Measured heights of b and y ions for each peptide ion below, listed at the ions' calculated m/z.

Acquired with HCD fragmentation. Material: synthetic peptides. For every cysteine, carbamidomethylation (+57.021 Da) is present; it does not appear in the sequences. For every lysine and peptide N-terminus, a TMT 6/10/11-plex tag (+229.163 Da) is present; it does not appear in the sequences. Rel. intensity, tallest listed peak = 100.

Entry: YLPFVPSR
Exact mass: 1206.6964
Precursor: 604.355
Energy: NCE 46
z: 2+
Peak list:
175.119  74 <y1>, 262.151  9 <y2>, 359.204  36 <y3>, 393.234  98 <b1>, 458.272  11 <y4>,
506.318  100 <b2>, 605.341  9 <y5>, 702.393  28 <y6>, 750.439  24 <b4>, 815.477  7 <y7>,
849.507  3 <b5>

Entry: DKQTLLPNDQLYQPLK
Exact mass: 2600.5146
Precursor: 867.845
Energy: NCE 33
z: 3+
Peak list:
293.710  4 <y3²⁺>, 345.197  8 <b1>, 351.731  2 <b2²⁺>, 376.276  41 <y1>, 415.760  6 <b3²⁺>,
466.284  35 <b4²⁺>, 489.360  13 <y2>, 522.826  56 <b5²⁺>, 579.368  61 <b6²⁺>, 586.413  100 <y3>,
627.895  2 <b7²⁺>, 684.916  4 <b8²⁺>, 702.455  3 <b2>, 714.471  9 <y4>, 742.430  29 <b9²⁺>,
806.459  19 <b10²⁺>, 830.514  4 <b3>, 863.001  9 <b11²⁺>, 877.534  14 <y5>, 931.561  7 <b4>,
944.533  2 <b12²⁺>, 990.619  4 <y6>, 1008.562  2 <b13²⁺>, 1044.645  14 <b5>, 1118.677  2 <y7>,
1157.729  18 <b6>, 1444.800  3 <y10>, 1483.852  2 <b9>

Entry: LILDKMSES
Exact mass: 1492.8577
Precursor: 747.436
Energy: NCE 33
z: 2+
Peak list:
343.254  91 <b1>, 456.338  63 <b2>, 521.357  34 <b5²⁺>, 569.422  32 <b3>, 586.878  52 <b6²⁺>,
630.393  48 <b7²⁺>, 684.449  89 <b4>, 694.915  100 <b8²⁺>, 810.423  89 <y5>, 925.450  26 <y6>,
1038.534  52 <y7>, 1151.618  65 <y8>

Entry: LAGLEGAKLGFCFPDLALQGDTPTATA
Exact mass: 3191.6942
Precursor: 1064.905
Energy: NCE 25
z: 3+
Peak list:
191.103  4 <y2>, 262.140  3 <y3>, 343.254  2 <b1>, 414.291  2 <b2>, 460.240  88 <y5>,
561.288  13 <y6>, 584.397  2 <b4>, 599.882  12 <b8²⁺>, 656.424  16 <b9²⁺>, 676.315  1 <y7>,
684.934  6 <b10²⁺>, 713.440  5 <b5>, 733.336  10 <y8>, 758.469  16 <b11²⁺>, 770.461  1 <b6>,
838.484  20 <b12²⁺>, 841.498  3 <b7>, 861.395  13 <y9>, 912.018  45 <b13²⁺>, 960.544  3 <b14²⁺>,
974.479  9 <y10>, 1018.058  29 <b15²⁺>, 1045.516  4 <y11>, 1074.600  43 <b16²⁺>, 1110.119  76 <b17²⁺>,
1166.661  76 <b18²⁺>, 1198.756  2 <b8>, 1230.690  73 <b19²⁺>, 1259.201  14 <b20²⁺>, 1311.840  2 <b9>,
1316.714  39 <b21²⁺>, 1367.238  100 <b22²⁺>, 1370.680  5 <y14>, 1466.288  3 <b24²⁺>, 1501.807  2 <b25²⁺>,
1515.930  1 <b11>, 1517.748  1 <y15>, 1823.029  2 <b13>

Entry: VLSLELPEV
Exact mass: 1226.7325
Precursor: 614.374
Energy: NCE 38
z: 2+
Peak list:
118.086  1 <y1>, 247.129  5 <y2>, 329.239  12 <b1>, 344.182  49 <y3>, 442.323  12 <b2>,
457.266  2 <y4>, 529.355  19 <b3>, 642.439  21 <b4>, 771.481  100 <b5>, 884.565  26 <b6>

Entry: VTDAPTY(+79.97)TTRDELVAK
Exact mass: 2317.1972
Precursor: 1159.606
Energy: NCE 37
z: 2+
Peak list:
329.239  32 <b1>, 376.276  45 <y1>, 430.286  12 <b2>, 447.313  36 <y2>, 545.313  100 <b3>,
546.381  9 <y3>, 616.350  26 <b4>, 659.465  11 <y4>, 708.342  5 <b10²⁺>, 788.508  12 <y5>,
851.934  12 <y12²⁺>, 887.453  63 <y13²⁺>, 903.535  7 <y6>, 936.453  7 <b14²⁺>, 971.972  7 <b15²⁺>,
1530.704  7 <b11>, 1773.899  13 <y13>, 1989.973  6 <y15>

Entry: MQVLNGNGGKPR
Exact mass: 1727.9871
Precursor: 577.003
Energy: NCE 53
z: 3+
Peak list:
175.119  25 <y1>, 272.172  26 <y2>, 361.211  82 <b1>, 372.240  1 <y5²⁺>, 457.772  1 <y7²⁺>,
489.269  100 <b2>, 514.794  1 <y8²⁺>, 588.338  22 <b3>, 701.422  5 <b4>, 729.419  2 <b10²⁺>,
743.473  2 <y5>, 815.465  2 <b5>, 872.486  2 <b6>, 914.537  3 <y7>, 986.529  1 <b7>,
1028.580  3 <y8>, 1141.664  2 <y9>

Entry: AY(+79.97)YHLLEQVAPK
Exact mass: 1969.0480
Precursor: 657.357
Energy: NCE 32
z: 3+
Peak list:
237.168  8 <y2²⁺>, 301.207  8 <b1>, 376.276  57 <y1>, 422.683  71 <b4²⁺>, 473.328  100 <y2>,
479.225  52 <b5²⁺>, 535.767  28 <b6²⁺>, 544.366  58 <y3>, 600.289  54 <b7²⁺>, 643.434  21 <y4>,
664.318  75 <b8²⁺>, 713.852  21 <b9²⁺>, 749.371  10 <b10²⁺>, 771.493  12 <y5>, 844.359  13 <b4>,
900.535  16 <y6>, 957.443  9 <b5>, 1070.527  5 <b6>

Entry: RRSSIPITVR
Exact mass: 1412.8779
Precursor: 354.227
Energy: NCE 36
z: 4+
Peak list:
175.119  64 <y1>, 181.462  3 <b2³⁺>, 210.473  10 <b3³⁺>, 239.484  37 <b4³⁺>, 271.690  10 <b2²⁺>,
274.187  21 <y2>, 277.178  3 <b5³⁺>, 293.190  2 <y5²⁺>, 309.529  8 <b6³⁺>, 315.206  5 <b3²⁺>,
358.722  62 <b4²⁺>, 375.235  100 <y3>, 393.248  18 <y7²⁺>, 415.264  23 <b5²⁺>, 463.790  7 <b6²⁺>,
488.319  25 <y4>, 585.372  14 <y5>, 716.436  7 <b4>